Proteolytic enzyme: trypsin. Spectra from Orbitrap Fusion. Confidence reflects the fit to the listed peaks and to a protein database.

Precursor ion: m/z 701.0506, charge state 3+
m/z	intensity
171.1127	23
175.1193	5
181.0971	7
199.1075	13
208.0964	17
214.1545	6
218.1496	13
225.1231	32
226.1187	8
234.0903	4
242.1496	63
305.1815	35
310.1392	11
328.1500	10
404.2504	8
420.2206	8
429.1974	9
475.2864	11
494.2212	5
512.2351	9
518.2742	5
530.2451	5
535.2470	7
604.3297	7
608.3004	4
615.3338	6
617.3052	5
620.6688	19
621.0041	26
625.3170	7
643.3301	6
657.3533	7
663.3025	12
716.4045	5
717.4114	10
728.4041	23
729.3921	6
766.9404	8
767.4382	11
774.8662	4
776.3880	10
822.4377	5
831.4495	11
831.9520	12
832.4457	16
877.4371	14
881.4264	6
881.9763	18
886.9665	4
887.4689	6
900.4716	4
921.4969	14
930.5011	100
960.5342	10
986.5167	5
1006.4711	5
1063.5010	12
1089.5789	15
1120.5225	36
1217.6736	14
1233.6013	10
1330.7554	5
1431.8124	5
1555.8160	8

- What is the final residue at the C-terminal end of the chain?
  Residue: lysine (K).

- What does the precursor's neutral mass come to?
  Subtract 1.00728 from the m/z and multiply the result by 3: 2100.130 Da.

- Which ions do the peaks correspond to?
  218.1496 y2, 305.1815 y3, 404.2504 y4, 475.2864 y5, 604.3297 y6, 717.4114 y7, 832.4457 y8, 960.5342 y9, 1089.5789 y10, 1217.6736 y11, 1330.7554 y12, 1431.8124 y13, 716.4045 y13^2, 831.4495 y15^2, 881.9763 y16^2, 930.5011 y17^2, 620.6688 y17^3, 242.1496 b2, 822.4377 y15-H2O^2, 921.4969 y17-H2O^2, 225.1231 b2-NH3, 214.1545 a2, 171.1127 int. AV, 181.0971 int. PT-H2O, 199.1075 int. PT, 226.1187 int. QP, 310.1392 int. PTE-H2O, 328.1500 int. PTE, 429.1974 int. PTET, 530.2451 int. PTETT, 643.3301 int. PTETTL, 621.0041 y17^3 isotope, 831.9520 y15^2 isotope

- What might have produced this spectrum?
  LQPTETTLKEKDIEAVSAK
Probability: 99%